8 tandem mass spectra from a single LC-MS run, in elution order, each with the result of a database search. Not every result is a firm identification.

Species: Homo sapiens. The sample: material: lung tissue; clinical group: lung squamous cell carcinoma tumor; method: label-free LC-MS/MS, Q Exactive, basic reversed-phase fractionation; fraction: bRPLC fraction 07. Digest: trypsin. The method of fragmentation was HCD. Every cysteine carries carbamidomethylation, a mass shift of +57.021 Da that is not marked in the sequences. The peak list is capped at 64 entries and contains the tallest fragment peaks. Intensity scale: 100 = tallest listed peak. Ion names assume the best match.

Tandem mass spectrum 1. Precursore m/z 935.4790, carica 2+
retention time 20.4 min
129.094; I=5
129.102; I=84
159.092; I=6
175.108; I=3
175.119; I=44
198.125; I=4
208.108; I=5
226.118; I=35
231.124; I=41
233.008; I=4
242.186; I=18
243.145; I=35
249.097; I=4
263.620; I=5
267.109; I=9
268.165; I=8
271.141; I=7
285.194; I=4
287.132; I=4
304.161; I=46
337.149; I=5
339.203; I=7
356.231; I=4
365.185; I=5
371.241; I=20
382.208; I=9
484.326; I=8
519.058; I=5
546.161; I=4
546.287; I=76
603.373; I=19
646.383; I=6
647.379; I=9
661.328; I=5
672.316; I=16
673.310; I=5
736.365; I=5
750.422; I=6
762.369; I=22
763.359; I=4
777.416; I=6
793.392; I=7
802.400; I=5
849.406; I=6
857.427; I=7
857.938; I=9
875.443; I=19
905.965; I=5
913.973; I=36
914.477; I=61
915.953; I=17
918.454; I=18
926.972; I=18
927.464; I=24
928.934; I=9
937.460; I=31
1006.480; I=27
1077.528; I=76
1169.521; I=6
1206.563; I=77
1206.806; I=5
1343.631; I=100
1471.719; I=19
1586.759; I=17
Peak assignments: 129.102 [a_1] | 175.119 [y_1] | 243.145 [int KN] | 249.097 [int HE-H2O] | 267.109 [int HE] | 268.165 [b_2-NH3] | 285.194 [b_2] | 287.132 [y_2-NH3] | 304.161 [y_2] | 371.241 [a_3] | 382.208 [b_3-NH3] | 546.287 [y_4] | 646.383 [b_5-H2O] | 672.316 [y_11 2+] | 736.365 [y_12 2+] | 762.369 [y_6] | 793.392 [y_13 2+] | 857.427 [y_14 2+] | 875.443 [y_7] | 926.972 [precursor-NH3 2+] | 1006.480 [y_8] | 1077.528 [y_9] | 1206.563 [y_10] | 1343.631 [y_11] | 1471.719 [y_12]
Peptide candidates: {"(+43.01)-LKNKHEAMITDLEER": "almost certain"}
Calculated mass: 1868.9414 Da; Residues the ladder does not order: T10-D11, L12-E13

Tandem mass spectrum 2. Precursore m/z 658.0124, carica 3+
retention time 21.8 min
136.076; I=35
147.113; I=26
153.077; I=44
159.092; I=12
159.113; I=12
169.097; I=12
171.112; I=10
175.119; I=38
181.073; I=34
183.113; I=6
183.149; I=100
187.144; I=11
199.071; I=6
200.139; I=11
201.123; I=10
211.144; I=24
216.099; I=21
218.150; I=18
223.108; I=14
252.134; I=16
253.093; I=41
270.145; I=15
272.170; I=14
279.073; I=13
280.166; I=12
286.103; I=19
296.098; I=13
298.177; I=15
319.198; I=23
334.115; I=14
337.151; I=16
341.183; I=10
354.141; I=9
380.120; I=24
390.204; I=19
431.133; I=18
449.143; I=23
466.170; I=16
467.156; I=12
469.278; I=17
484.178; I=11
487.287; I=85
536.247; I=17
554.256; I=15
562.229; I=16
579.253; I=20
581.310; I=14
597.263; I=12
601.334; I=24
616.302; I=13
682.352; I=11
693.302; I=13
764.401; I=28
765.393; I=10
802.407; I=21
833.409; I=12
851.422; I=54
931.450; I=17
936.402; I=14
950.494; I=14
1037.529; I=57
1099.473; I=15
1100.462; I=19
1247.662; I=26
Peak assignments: 136.076 [imm. Y] | 147.113 [y_1] | 153.077 [a_1] | 169.097 [int PA] | 181.073 [b_1] | 183.149 [int PI-CO] | 200.139 [y_2-H2O] | 201.123 [y_2-NH3] | 211.144 [int PI] | 218.150 [y_2] | 252.134 [int PAT-H2O] | 270.145 [int PAT] | 280.166 [int PIS-H2O] | 296.098 [b_2] | 298.177 [int PIS] | 319.198 [y_3] | 341.183 [int PATA] | 466.170 [b_4-H2O] | 469.278 [y_5-H2O] | 484.178 [b_4] | 487.287 [y_5] | 579.253 [b_5-H2O] | 597.263 [b_5] | 601.334 [y_6] | 764.401 [y_7] | 833.409 [y_8-H2O] | 851.422 [y_8] | 950.494 [y_9] | 1037.529 [y_10] | 1247.662 [y_12]
Peptide candidates: {"(+43.01)-HDTSLKPISVSYNPATAK": "almost certain"}
Calculated mass: 1971.0062 Da; Residues the ladder does not order: T3-S4, P7-I8, P14-A15

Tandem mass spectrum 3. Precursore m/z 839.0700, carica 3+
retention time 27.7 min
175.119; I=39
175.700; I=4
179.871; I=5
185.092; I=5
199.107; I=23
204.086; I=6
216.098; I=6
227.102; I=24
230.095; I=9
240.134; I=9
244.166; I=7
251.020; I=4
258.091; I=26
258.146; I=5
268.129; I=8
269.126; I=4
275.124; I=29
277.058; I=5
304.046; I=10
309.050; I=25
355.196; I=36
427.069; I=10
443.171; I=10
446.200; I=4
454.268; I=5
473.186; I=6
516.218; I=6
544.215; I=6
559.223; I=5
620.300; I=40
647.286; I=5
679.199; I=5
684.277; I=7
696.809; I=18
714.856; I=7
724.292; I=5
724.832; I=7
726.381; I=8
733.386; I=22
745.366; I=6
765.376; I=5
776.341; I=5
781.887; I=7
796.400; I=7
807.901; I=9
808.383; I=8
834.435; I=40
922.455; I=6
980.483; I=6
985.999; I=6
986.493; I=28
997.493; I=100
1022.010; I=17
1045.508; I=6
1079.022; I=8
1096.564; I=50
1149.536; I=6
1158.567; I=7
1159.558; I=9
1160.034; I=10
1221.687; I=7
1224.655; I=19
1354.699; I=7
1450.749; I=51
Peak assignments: 175.119 [y_1] | 199.107 [b_2] | 216.098 [int SQ] | 227.102 [int PE] | 230.095 [int PC-CO] | 240.134 [int EK-H2O] | 258.091 [int PC] | 258.146 [int EK] | 355.196 [int PEK] | 443.171 [int PCNA] | 454.268 [int PEKV] | 473.186 [b_4] | 544.215 [b_5] | 620.300 [y_6] | 684.277 [b_7-H2O] | 733.386 [y_7] | 834.435 [y_8] | 980.483 [y_9-NH3] | 985.999 [y_18 2+] | 986.493 [y_18 2+ M+1] | 997.493 [y_9] | 1096.564 [y_10] | 1149.536 [y_21-H2O 2+] | 1158.567 [y_21 2+] | 1224.655 [y_11] | 1450.749 [y_13]
Peptide candidates: {"TPCNAGTFSQPEKVYTLSVSGDR isolated at M+1": "more likely than not", "TPCNAGTFSQ(+0.98)PEKVYTLSVSGDR": "less likely"}
Either deamidation, or the instrument picked a heavier isotope.

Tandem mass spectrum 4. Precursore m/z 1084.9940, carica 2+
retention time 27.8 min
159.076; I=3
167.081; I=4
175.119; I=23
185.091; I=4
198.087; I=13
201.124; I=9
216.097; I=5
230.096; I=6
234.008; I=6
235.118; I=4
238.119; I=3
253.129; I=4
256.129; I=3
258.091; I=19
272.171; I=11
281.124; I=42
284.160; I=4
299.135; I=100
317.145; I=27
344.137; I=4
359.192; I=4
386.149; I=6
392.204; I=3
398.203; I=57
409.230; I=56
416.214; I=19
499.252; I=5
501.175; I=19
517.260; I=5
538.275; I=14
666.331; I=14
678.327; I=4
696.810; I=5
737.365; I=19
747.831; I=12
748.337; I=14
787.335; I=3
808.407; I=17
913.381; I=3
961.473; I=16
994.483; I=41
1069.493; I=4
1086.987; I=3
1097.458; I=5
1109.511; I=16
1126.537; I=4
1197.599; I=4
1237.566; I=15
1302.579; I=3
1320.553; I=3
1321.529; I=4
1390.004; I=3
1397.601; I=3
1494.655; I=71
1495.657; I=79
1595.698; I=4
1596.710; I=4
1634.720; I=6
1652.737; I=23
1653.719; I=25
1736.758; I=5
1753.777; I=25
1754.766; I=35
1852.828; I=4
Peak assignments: 159.076 [int TG] | 175.119 [y_1] | 198.087 [b_2-H2O] | 201.124 [int TV] | 216.097 [b_2] | 230.096 [int PC-CO] | 235.118 [int PH] | 238.119 [int GTP-H2O] | 256.129 [int GTP] | 258.091 [int PC] | 299.135 [b_3-H2O] | 317.145 [b_3] | 359.192 [int TVTG] | 386.149 [int PCQ] | 392.204 [y_3-NH3] | 398.203 [b_4-H2O] | 409.230 [y_3] | 416.214 [b_4] | 499.252 [b_5-H2O] | 501.175 [int PCQD] | 517.260 [b_5] | 538.275 [y_4] | 666.331 [y_5] | 737.365 [y_6] | 747.831 [y_12 2+] | 748.337 [y_12 2+ M+1] | 808.407 [y_7] | 994.483 [y_8] | 1109.511 [y_9] | 1237.566 [y_10] | 1397.601 [y_11] | 1494.655 [y_12] | 1495.657 [y_12 M+1] | 1595.698 [y_13] | 1596.710 [y_13 M+1] | 1634.720 [y_14-H2O] | 1736.758 [y_15-NH3] | 1753.777 [y_15] | 1754.766 [y_15 M+1] | 1852.828 [y_16]
Peptide candidates: {"(+43.01)-ATTVTGTPCQDWAAQEPHR": "almost certain"}
Calculated mass: 2167.9705 Da; Residues the ladder does not order: A1-T2, P17-H18

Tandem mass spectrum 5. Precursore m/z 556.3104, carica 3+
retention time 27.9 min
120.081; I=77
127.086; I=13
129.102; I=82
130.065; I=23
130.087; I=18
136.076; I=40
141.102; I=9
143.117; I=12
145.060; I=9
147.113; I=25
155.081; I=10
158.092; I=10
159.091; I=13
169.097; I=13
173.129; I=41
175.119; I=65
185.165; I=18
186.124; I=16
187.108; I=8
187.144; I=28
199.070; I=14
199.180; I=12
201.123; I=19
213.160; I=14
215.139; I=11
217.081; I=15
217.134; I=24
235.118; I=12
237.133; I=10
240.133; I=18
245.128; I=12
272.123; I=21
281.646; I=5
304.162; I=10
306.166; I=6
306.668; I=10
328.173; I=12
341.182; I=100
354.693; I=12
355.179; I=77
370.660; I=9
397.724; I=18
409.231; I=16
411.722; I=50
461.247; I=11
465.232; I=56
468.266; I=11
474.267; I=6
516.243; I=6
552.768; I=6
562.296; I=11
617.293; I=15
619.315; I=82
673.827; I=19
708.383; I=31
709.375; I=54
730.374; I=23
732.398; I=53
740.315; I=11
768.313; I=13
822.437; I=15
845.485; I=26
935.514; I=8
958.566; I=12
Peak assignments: 120.081 [imm. F] | 158.092 [y_1-NH3] | 175.119 [y_1] | 281.646 [b_4 2+] | 328.173 [b_2] | 355.179 [b_5 2+] | 411.722 [b_6 2+] | 461.247 [y_4] | 465.232 [b_3] | 468.266 [b_7 2+] | 619.315 [y_6] | 732.398 [y_7] | 822.437 [b_6] | 845.485 [y_8] | 935.514 [b_7] | 958.566 [y_9]
Peptide candidates: {"(+43.01)-QRHPFLLLGTTANR": "almost certain"}
Calculated mass: 1665.9063 Da; Residues the ladder does not order: Q1-R2, G9-T10, T11-N13

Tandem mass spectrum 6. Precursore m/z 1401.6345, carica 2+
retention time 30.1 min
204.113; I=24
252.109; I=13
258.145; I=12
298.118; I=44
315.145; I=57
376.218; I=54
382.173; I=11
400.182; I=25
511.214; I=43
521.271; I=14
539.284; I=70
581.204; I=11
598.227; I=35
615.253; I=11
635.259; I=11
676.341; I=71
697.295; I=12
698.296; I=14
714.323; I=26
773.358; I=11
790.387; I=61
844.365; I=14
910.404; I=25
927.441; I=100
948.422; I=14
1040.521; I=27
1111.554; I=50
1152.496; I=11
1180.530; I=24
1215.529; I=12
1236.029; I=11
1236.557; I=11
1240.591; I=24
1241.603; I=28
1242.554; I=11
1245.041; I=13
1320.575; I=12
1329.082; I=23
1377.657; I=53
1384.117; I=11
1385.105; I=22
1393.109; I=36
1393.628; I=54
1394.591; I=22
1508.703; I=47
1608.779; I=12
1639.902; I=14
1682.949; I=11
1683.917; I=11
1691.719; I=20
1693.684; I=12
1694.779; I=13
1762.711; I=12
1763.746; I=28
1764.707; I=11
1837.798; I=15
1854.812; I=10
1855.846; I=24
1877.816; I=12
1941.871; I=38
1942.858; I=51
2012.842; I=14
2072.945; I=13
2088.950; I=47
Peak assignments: 252.109 [int HN] | 258.145 [y_2-NH3] | 298.118 [b_2-NH3] | 315.145 [b_2] | 376.218 [y_3] | 400.182 [int QGN(+0.98)V] | 521.271 [y_4-H2O] | 539.284 [y_4] | 598.227 [b_5-NH3] | 615.253 [b_5] | 676.341 [y_5] | 697.295 [b_6-NH3] | 714.323 [b_6] | 773.358 [y_6-NH3] | 790.387 [y_6] | 844.365 [b_7-NH3] | 910.404 [y_7-NH3] | 927.441 [y_7] | 948.422 [b_8] | 1040.521 [y_8] | 1111.554 [y_9] | 1180.530 [y_20 2+] | 1236.029 [y_21-NH3 2+] | 1240.591 [y_10] | 1241.603 [y_10 M+1] | 1377.657 [y_11] | 1393.109 [precursor-NH3 2+] | 1508.703 [y_12] | 1691.719 [b_14] | 1694.779 [y_14] | 1762.711 [b_15] | 1837.798 [y_15-NH3] | 1854.812 [y_15] | 1941.871 [y_16] | 1942.858 [y_16 M+1] | 2012.842 [b_17] | 2088.950 [y_17]
Peptide candidates: {"WQQGN(+0.98)VFSCSVMHEALHNHYTQK": "about even", "WQEGNVFSCSVMHEALHNHYTQK": "less likely", "WQQ(+0.98)GNVFSCSVMHEALHNHYTQK": "less likely"}

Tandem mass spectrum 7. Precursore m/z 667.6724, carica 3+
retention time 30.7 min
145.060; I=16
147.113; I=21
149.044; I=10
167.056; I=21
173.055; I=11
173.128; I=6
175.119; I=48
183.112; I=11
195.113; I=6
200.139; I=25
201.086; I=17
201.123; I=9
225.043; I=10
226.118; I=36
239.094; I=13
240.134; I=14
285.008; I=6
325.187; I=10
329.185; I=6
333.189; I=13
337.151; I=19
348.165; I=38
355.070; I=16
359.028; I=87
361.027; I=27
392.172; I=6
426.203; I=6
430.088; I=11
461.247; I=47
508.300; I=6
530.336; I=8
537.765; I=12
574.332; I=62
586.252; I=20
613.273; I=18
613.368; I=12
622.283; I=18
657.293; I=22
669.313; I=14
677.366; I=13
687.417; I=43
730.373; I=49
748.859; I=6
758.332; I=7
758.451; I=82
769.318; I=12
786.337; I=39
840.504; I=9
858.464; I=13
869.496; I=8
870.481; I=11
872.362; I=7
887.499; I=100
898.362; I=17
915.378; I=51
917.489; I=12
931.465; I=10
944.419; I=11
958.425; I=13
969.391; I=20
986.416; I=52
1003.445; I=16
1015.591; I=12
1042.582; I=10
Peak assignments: 145.060 [a_1] | 173.055 [b_1] | 175.119 [y_1] | 200.139 [int AK] | 201.086 [int EA] | 329.185 [int EAK] | 333.189 [y_3] | 461.247 [y_4] | 508.300 [y_9 2+] | 574.332 [y_5] | 586.252 [b_4] | 613.273 [b_10-H2O 2+] | 622.283 [b_10 2+] | 657.293 [b_5] | 687.417 [y_6] | 758.451 [y_7] | 769.318 [b_6-NH3] | 786.337 [b_6] | 869.496 [y_8-H2O] | 870.481 [y_8-NH3] | 887.499 [y_8] | 898.362 [b_7-NH3] | 915.378 [b_7] | 958.425 [a_8] | 969.391 [b_8-NH3] | 986.416 [b_8] | 1015.591 [y_9]
Peptide candidates: {"(+43.01)-ERQEAEEAKEALLQASR": "almost certain"}
Calculated mass: 1999.9923 Da; Residues the ladder does not order: R2-E4, A15-S16

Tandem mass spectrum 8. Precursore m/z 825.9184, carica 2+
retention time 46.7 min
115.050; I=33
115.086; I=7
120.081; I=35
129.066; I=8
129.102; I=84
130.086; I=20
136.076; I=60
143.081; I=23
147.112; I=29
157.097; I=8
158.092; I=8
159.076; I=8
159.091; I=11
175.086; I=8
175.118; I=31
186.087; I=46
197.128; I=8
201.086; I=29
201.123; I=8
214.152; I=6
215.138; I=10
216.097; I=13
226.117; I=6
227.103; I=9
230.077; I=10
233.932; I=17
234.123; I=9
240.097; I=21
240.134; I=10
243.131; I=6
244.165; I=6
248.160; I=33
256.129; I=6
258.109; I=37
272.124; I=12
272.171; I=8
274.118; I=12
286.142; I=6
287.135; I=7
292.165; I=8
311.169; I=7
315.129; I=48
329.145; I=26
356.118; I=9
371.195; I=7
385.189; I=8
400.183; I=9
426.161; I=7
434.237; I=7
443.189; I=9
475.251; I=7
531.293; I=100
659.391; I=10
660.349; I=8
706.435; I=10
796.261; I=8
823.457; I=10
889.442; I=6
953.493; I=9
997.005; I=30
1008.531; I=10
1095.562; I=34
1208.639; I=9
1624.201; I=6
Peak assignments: 115.050 [b_1] | 129.102 [y_1-H2O] | 130.086 [y_1-NH3] | 136.076 [imm. Y] | 147.112 [y_1] | 158.092 [a_2] | 159.091 [imm. W] | 186.087 [b_2] | 201.086 [int AE] | 201.123 [int IS] | 240.097 [int EQ-H2O] | 248.160 [y_2] | 258.109 [int EQ] | 274.118 [int SW] | 287.135 [a_3] | 292.165 [int YK] | 315.129 [b_3] | 329.145 [int AEQ] | 371.195 [int EQI] | 385.189 [int PWT] | 426.161 [b_4-NH3] | 434.237 [y_3] | 443.189 [b_4] | 531.293 [y_4] | 659.391 [y_5] | 660.349 [y_10-NH3 2+] | 1008.531 [y_7] | 1095.562 [y_8] | 1208.639 [y_9]
Peptide candidates: {"(+43.01)-AAEQISWYKPWTK": "almost certain"}
Calculated mass: 1649.8202 Da; Residues the ladder does not order: W7-Y8